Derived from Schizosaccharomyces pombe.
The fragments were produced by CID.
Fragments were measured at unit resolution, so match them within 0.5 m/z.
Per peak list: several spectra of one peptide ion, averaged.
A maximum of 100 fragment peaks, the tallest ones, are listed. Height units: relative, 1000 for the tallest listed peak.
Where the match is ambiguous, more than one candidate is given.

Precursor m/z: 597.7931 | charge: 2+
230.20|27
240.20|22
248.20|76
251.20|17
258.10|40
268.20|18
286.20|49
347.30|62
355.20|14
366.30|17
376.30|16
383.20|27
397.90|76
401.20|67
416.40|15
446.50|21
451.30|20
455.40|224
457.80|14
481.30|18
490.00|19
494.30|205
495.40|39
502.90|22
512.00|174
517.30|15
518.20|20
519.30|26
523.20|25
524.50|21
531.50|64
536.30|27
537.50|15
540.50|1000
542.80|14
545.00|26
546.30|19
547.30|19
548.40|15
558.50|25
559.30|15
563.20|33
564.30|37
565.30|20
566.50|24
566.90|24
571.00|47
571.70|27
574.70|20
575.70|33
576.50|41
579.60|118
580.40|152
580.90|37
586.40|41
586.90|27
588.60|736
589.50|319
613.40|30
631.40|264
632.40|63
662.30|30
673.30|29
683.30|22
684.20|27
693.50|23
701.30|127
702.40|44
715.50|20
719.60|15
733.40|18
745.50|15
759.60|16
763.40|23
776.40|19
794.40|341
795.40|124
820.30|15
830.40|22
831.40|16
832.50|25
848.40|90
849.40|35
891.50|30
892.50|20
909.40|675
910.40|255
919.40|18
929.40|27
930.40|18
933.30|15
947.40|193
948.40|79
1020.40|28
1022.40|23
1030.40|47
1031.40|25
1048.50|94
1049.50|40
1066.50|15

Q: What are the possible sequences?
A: DGIDYHFVTK
Match confidence: 99%

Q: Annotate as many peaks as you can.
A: y2-H2O (230.20), y2 (248.20), a3 (258.10), b3 (286.20), y3 (347.30), b4-H2O (383.20), b4 (401.20), y7 2+ (455.40), y4 (494.30), y4 isotope (495.40), y8 2+ (512.00), a5 (536.30), y9 2+ (540.50), b5 (564.30), precursor-H2O 2+ (588.60), y5-H2O (613.40), y5 (631.40), y5 isotope (632.40), a6 (673.30), b6-H2O (683.30), b6 (701.30), b6 isotope (702.40), y6 (794.40), y6 isotope (795.40), b7-H2O (830.40), b7 (848.40), b7 isotope (849.40), y7-H2O (891.50), y7 (909.40), y7 isotope (910.40), b8-H2O (929.40), b8-H2O isotope (930.40), b8 (947.40), b8 isotope (948.40), b9-H2O (1030.40), b9-H2O isotope (1031.40), b9 (1048.50), b9 isotope (1049.50)

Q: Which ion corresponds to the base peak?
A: Identity of m/z 540.50: y9 2+ - the last 9 residues (GIDYHFVTK), charge 2+.

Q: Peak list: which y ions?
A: y2, y3, y4, y5, y6, y7, y8 and y9.